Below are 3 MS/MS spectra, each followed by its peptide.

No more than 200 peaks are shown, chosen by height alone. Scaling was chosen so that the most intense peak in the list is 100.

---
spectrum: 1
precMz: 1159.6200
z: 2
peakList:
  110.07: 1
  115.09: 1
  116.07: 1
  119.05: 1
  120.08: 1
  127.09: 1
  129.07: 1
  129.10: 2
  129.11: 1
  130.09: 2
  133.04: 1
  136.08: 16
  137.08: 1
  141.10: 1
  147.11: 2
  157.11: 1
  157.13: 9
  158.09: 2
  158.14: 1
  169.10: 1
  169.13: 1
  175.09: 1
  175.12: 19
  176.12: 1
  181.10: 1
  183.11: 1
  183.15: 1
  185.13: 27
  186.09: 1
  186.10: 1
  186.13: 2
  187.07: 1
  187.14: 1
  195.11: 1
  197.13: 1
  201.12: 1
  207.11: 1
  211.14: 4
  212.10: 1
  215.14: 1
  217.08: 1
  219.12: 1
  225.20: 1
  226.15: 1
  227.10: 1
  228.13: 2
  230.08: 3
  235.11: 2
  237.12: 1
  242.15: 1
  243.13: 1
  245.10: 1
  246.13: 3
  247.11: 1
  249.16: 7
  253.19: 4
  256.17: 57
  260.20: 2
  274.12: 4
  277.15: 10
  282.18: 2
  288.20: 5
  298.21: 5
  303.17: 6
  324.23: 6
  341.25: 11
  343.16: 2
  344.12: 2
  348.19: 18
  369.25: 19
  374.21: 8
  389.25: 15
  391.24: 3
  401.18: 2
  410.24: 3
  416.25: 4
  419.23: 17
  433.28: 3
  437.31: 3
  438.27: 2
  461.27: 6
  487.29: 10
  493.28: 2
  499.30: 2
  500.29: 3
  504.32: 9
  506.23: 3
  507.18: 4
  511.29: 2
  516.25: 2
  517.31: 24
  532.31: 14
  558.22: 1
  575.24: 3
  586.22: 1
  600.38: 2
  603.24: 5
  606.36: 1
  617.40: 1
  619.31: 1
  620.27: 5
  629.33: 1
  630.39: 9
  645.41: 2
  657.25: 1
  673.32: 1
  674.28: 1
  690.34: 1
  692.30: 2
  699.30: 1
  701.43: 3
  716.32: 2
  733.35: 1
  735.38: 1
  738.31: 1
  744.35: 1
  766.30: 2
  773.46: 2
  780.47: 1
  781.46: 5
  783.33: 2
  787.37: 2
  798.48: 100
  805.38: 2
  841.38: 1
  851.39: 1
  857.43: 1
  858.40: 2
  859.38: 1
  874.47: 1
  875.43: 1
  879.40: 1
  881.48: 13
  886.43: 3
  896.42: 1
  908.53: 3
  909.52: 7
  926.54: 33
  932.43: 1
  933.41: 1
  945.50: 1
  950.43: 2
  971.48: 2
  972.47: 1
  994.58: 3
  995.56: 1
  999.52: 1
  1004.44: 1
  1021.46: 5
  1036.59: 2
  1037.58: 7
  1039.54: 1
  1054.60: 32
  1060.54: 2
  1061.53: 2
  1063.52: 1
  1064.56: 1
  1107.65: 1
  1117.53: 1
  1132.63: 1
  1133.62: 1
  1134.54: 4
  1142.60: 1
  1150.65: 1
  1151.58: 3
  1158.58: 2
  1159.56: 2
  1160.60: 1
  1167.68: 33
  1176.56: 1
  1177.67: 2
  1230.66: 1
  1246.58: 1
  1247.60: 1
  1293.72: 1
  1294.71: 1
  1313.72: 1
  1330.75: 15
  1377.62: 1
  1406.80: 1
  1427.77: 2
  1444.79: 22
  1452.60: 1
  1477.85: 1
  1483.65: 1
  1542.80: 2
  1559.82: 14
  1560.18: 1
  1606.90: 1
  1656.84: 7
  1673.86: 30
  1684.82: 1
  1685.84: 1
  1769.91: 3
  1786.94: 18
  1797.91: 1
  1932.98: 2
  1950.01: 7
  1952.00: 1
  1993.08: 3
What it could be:
1. ALALYLNDNYLQQPAIQTIR | 90%
Elemental formula: C105H168N28O31 | Stretches of unproven order: A1-L2
Annotation:
136.08,immonium Y
137.08,immonium Y 13C
141.10,internal PA-CO
157.11,y1-H2O+
157.13,a2+
158.09,y1-NH3+
158.14,a2+ 13C
169.10,internal PA
175.12,y1+
176.12,y1+ 13C
185.13,b2+
186.13,b2+ 13C
187.14,internal TI-CO
197.13,internal TI-H2O
215.14,internal TI
228.13,internal LN
230.08,internal ND
242.15,internal LQ
249.16,internal LY-CO
256.17,b3+
277.15,internal LY
282.18,internal PAI
288.20,y2+
298.21,internal LAL
341.25,a4+
343.16,internal LND
344.12,internal NDN
348.19,internal ALY
369.25,b4+
389.25,y3+
410.24,internal QPAI
461.27,internal LALY
499.30,y4-H2O+
500.29,y4-NH3+
504.32,a5+
506.23,internal YLND
511.29,internal PAIQT
517.31,y4+
532.31,b5+
630.39,y5+
701.43,y6+
780.47,y7-H2O+
781.46,y7-NH3+
798.48,y7+
857.43,b8-NH3+
874.47,b8+
908.53,y8-H2O+
909.52,y8-NH3+
926.54,y8+
971.48,b9-NH3+
1036.59,y9-H2O+
1037.58,y9-NH3+
1054.60,y9+
1134.54,b10-NH3+
1150.65,y10-NH3+
1151.58,b10+
1167.68,y10+
1313.72,y11-NH3+
1330.75,y11+
1427.77,y12-NH3+
1444.79,y12+
1542.80,y13-NH3+
1559.82,y13+
1656.84,y14-NH3+
1673.86,y14+
1769.91,y15-NH3+
1786.94,y15+
1932.98,y16-NH3+
1950.01,y16+

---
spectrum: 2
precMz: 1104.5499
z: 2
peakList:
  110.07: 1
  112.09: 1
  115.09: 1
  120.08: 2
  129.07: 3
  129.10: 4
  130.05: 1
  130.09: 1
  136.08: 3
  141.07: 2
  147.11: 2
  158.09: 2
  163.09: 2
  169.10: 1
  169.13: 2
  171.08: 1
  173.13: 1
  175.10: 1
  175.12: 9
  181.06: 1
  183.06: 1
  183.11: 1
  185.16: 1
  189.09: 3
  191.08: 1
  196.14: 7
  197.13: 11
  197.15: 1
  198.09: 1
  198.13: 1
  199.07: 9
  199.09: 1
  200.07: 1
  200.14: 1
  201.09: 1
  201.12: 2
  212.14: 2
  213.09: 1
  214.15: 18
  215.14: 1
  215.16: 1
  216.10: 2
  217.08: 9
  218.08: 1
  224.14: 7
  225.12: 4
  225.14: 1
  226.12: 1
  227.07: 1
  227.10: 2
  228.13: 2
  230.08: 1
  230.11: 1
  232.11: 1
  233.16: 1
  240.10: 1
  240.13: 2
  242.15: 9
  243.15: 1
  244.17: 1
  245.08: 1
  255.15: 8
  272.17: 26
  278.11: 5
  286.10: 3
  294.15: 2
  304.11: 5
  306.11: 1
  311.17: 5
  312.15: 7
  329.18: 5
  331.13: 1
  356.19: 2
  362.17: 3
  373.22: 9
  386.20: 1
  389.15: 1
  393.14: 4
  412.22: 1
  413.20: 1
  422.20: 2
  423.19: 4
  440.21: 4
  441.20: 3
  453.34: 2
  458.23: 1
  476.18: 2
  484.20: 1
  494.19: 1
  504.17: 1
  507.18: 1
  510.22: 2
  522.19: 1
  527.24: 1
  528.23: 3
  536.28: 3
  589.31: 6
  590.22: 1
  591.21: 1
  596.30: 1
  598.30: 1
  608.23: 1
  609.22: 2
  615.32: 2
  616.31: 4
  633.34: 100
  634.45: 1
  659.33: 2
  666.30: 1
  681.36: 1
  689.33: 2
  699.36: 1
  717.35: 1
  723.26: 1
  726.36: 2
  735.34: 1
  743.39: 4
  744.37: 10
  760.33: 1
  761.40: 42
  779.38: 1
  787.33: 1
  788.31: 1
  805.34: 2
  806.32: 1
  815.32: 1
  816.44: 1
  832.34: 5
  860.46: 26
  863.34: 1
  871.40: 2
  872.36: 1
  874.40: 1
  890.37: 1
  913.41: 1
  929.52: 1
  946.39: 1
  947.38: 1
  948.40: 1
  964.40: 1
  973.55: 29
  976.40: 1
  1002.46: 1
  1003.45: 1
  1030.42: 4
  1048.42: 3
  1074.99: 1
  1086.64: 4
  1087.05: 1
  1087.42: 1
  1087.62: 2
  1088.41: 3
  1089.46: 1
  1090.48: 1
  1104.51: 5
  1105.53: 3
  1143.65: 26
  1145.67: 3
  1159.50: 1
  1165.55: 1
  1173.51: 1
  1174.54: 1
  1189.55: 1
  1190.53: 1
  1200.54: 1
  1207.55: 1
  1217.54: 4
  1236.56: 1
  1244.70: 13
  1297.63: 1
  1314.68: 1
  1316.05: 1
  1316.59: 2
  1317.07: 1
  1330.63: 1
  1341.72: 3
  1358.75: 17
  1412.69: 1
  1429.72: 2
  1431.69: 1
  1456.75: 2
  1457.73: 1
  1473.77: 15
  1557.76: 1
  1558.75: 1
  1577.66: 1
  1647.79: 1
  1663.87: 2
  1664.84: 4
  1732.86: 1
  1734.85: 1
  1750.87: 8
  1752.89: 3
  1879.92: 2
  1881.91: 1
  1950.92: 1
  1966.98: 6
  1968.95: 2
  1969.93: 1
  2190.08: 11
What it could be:
1. QLSESW[Trp->Kynurenin]DNTGLLVQPYTPR | 90%
Elemental formula: C97H150N26O33 | Stretches of unproven order: Q1-L2, S5-W6
Annotation:
112.09,immonium R-NH3
136.08,immonium Y
158.09,y1-NH3+
173.13,internal LS-CO
175.12,y1+
183.11,internal LS-H2O
189.09,internal SE-CO
198.09,internal NT-H2O
199.07,internal SE-H2O
200.07,internal SE-H2O 13C
200.14,internal VQ-CO
201.12,internal LS
214.15,a2+
215.16,a2+ 13C
216.10,internal NT
217.08,internal SE
218.08,internal SE 13C
224.14,b2-H2O+
225.12,b2-NH3+
225.14,b2-H2O+ 13C
226.12,internal QP
228.13,internal VQ
230.08,internal DN
242.15,b2+
243.15,b2+ 13C
255.15,y2-NH3+
272.17,y2+
278.11,internal SW[Trp->Kynurenin]
286.10,internal SES-H2O
304.11,internal SES
306.11,internal W[Trp->Kynurenin]D
311.17,b3-H2O+
312.15,b3-NH3+
329.18,b3+
331.13,internal DNT
356.19,y3-NH3+
362.17,internal PYT
373.22,y3+
386.20,internal NTGL
393.14,internal SW[Trp->Kynurenin]D
440.21,b4-H2O+
441.20,b4-NH3+
458.23,b4+
494.19,internal SESW[Trp->Kynurenin]
507.18,internal SW[Trp->Kynurenin]DN
527.24,b5-H2O+
528.23,b5-NH3+
536.28,y4+
615.32,y5-H2O+
616.31,y5-NH3+
633.34,y5+
743.39,y6-H2O+
744.37,y6-NH3+
761.40,y6+
832.34,b7-H2O+
860.46,y7+
946.39,b8-H2O+
947.38,b8-NH3+
964.40,b8+
973.55,y8+
1048.42,b9-NH3+
1086.64,y9+
1143.65,y10+
1217.54,b11-H2O+
1244.70,y11+
1330.63,b12-H2O+
1341.72,y12-NH3+
1358.75,y12+
1456.75,y13-NH3+
1473.77,y13+
1557.76,b14-H2O+
1558.75,b14-H2O+ 13C
1732.86,y15-H2O+
1750.87,y15+
1879.92,y16+

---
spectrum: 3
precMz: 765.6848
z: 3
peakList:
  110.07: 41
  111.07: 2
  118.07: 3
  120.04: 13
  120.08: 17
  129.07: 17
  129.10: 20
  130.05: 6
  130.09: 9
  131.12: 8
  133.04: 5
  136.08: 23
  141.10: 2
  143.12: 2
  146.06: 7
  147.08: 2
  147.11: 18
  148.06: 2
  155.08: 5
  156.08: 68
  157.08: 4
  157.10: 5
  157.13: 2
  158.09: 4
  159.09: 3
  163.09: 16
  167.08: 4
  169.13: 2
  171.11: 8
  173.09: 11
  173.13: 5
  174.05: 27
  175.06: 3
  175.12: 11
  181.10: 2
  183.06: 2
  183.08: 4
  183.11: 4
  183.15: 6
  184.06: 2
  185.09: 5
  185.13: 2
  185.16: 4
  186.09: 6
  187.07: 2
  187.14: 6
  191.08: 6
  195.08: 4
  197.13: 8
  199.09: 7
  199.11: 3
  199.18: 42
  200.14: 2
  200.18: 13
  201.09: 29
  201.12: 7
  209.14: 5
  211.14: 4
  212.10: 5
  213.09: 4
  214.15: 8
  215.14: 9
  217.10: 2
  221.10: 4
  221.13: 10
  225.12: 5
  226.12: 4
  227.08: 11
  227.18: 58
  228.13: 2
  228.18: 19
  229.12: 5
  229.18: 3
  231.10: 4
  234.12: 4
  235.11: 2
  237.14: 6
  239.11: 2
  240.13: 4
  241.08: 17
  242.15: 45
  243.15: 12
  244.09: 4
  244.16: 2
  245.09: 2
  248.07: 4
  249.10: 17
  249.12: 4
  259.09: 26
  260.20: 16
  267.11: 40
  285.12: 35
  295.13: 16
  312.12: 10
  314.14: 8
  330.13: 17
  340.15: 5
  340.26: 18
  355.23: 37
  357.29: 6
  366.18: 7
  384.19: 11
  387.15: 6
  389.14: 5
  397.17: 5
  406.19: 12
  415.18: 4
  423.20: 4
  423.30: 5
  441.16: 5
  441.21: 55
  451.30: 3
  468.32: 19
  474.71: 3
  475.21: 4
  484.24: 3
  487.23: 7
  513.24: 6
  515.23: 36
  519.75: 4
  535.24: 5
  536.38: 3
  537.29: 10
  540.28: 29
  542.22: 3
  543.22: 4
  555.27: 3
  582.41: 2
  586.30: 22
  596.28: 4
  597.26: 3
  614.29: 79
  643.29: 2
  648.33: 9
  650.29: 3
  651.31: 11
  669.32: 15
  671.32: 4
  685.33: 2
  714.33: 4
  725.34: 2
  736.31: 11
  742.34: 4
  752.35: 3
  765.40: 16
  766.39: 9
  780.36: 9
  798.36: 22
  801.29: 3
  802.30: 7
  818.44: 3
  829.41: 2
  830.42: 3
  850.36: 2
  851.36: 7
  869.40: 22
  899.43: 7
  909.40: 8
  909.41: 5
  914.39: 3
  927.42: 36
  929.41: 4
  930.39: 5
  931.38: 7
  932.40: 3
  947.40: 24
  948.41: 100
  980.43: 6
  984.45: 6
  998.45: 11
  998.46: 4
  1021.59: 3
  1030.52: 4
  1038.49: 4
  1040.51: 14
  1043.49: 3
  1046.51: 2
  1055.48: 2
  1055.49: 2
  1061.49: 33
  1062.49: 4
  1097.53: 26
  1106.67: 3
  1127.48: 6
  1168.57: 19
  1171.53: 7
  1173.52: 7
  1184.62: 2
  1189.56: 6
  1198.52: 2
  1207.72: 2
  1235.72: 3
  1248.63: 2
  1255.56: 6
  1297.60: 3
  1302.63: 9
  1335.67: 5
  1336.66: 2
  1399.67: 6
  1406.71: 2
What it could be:
1. TFEHVPSEIGAEEAEEVGVEH | 99%
Elemental formula: C99H147N25O38 | Stretches of unproven order: T1-F2, E3-H4, P6-E8, A14-E15
Annotation:
110.07,immonium H
111.07,immonium H 13C
120.08,immonium F
129.07,internal GA
129.10,internal VG-CO
143.12,internal IG-CO
156.08,y1+
157.08,y1+ 13C
157.10,internal VG
167.08,internal PS-H2O
169.13,internal VP-CO
171.11,internal IG
173.09,internal AE-CO
183.08,internal AE-H2O
185.09,internal PS
197.13,internal VP
201.09,internal AE
201.12,internal EV-CO
209.14,internal HV-CO
212.10,y4-H2O++
221.13,a2+
229.12,internal EV
231.10,internal EE-CO
237.14,internal HV
241.08,internal EE-H2O
242.15,internal IGA
243.15,internal IGA 13C
244.16,internal IGA 13C2
249.12,b2+
259.09,internal EE
267.11,y2-H2O+
285.12,y2+
312.12,internal AEE-H2O
314.14,internal PSE
330.13,internal AEE
366.18,y3-H2O+
384.19,y3+
387.15,internal GAEE
415.18,internal EEVG
423.20,y4-H2O+
441.21,y4+
484.24,internal PSEIG
487.23,a4+
513.24,internal FEHV
515.23,b4+
540.28,y5+
586.30,a5+
596.28,b5-H2O+
614.29,b5+
651.31,y6-H2O+
669.32,y6+
869.40,y8+
899.43,a8+
909.41,b8-H2O+
927.42,b8+
980.43,y9-H2O+
998.45,y9+
1040.51,b9+
1061.49,b20-H2O++
1097.53,b10+
1127.48,y10+
1168.57,b11+
1198.52,y11+
1297.60,b12+

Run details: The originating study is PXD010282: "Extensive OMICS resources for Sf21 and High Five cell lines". The study's record names Spodoptera frugiperda and Trichoplusia ni. Digestion: trypsin. The software merged each recognised isotope cluster into one peak at charge 1.